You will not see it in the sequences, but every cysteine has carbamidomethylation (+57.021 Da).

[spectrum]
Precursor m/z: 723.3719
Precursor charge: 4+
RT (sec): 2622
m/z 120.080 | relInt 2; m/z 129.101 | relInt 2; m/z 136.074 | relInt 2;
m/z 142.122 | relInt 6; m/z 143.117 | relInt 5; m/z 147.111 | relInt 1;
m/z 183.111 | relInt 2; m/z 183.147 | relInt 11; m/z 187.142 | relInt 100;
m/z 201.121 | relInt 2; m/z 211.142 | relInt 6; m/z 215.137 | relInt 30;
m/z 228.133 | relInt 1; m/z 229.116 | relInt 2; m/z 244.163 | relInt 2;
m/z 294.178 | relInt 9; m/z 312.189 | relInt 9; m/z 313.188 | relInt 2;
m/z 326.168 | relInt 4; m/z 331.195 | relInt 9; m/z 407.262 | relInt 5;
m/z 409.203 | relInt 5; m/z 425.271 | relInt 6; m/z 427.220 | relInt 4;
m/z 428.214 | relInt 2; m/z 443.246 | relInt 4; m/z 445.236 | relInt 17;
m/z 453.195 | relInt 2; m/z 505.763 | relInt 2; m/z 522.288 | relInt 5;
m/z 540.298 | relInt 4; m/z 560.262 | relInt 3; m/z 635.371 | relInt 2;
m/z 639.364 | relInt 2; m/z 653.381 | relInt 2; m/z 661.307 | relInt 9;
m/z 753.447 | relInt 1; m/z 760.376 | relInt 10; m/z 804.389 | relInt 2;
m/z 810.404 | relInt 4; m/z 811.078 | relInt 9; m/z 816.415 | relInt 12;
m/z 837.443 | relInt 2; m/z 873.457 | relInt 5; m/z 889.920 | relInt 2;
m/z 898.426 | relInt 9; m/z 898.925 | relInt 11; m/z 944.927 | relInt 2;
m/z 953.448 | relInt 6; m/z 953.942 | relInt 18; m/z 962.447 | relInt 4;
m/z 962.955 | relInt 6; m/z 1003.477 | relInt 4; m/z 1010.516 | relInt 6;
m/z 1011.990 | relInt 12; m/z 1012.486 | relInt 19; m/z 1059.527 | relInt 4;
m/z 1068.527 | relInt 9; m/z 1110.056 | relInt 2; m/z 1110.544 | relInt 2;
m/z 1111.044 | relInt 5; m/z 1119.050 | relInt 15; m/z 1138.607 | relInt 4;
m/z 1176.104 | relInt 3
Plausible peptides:
- TILDPLTLVQGNQNEDKHLVTDNPSK with an M+1 precursor: 0.90
Modifications: none | Cleavages seen: 17 of 25 | Protein match: ORC ubiquitin ligase 1 (OBI1, Q5W0B1) | Location: 126-151 | Observed mass: 2889.458 Da (M+1 peak) | Order not fixed by the main ion series: T1-I2, L3-D4, G11-D16, P24-S25
Assigned peaks: 129.101 = y1-H2O; 147.111 = y1; 183.111 = int VT-H2O; 183.147 = int PL-CO; 187.142 = a2; 201.121 = int VT; 211.142 = int PL; 215.137 = b2; 228.133 = int VQ; 229.116 = int LD; 294.178 = int PLT-H2O; 312.189 = int PLT; 313.188 = y3-H2O; 326.168 = int LDP; 331.195 = y3; 425.271 = int PLTL; 428.214 = y4-NH3; 443.246 = b4; 445.236 = y4; 505.763 = y9 2+; 522.288 = b5-H2O; 540.298 = b5; 560.262 = y5; 635.371 = b6-H2O; 653.381 = b6; 661.307 = y6; 760.376 = y7; 816.415 = y22 3+; 873.457 = y8; 898.426 = y16 2+; 898.925 = y16 2+ iso1; 953.448 = y17-H2O 2+; 953.942 = y17-NH3 2+; 962.447 = y17 2+; 962.955 = y17 2+ iso1; 1003.477 = y18-NH3 2+; 1010.516 = y9; 1011.990 = y18 2+; 1012.486 = y18 2+ iso1; 1059.527 = y19-H2O 2+; 1068.527 = y19 2+; 1110.544 = y20-NH3 2+; 1111.044 = y20-NH3 2+ iso1; 1119.050 = y20 2+; 1138.607 = y10

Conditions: The sample was taken from Homo sapiens. The protein sample was treated with trypsin for digestion. For these spectra the fragmentation method was HCD.